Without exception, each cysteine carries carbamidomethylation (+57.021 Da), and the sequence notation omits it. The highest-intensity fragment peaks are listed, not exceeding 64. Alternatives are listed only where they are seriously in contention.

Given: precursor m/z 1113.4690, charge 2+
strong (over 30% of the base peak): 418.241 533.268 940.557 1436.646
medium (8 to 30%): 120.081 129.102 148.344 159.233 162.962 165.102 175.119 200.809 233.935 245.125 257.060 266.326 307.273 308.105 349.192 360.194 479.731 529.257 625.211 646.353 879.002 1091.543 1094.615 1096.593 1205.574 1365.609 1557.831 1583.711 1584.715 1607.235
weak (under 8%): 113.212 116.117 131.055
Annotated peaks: F immonium = 120.081, y(1) = 175.119, y(2)-NH3 = 245.125, b(2) = 308.105, y(4) = 418.241, y(5) = 533.268, b(5)-H2O = 625.211, y(6) = 646.353, y(10) = 1091.543, y(11) = 1205.574, y(12) = 1365.609, y(13) = 1436.646, y(14) = 1583.711, y(14)+i = 1584.715
Peptide candidates:
1) FCM[Oxidation]STFACNTSQEIN[Deamidated]GVSR (near certain, 99%)
Modifications: oxidation on M3 and deamidation on N15
Chemical formula: C90H140N26O34S3
Precursor error: +2.1 ppm
Cleavages seen: 10 of 18
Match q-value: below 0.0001

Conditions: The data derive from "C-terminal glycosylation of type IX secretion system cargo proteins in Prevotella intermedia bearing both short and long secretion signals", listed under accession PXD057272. The biological material was derived from Prevotella intermedia ATCC 25611 = DSM 20706. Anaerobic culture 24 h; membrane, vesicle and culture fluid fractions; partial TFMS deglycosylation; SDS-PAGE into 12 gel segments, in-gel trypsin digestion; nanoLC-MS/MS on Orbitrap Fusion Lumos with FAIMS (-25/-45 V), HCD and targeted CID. Sample details: strain: ATCC 25611; medium: brain-heart infusion and tryptic soy broth with hemin, vitamin K and cysteine; time: 24 h growth. Digest: trypsin. Mass spectrometer: Orbitrap Fusion Lumos.